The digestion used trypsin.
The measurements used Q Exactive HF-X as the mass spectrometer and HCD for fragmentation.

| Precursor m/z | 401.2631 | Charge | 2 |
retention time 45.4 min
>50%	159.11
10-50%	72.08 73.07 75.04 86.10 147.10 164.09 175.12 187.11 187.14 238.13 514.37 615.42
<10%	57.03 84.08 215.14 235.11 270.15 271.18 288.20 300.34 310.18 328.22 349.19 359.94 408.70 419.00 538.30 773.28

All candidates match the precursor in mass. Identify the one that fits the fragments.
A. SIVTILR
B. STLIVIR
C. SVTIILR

Candidate C. Matching b and y ions: 2 for A, 2 for B and 5 for C.

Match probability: 0.95
Identified fragments:
a2: 159.11
y5: 615.42
L/I immonium: 86.10
V immonium: 72.08
int. TI-CO: 187.14
b2: 187.11
y1: 175.12
y4: 514.37
int. TI: 215.14
y2: 288.20
y2-NH3: 271.18
b3-H2O: 270.15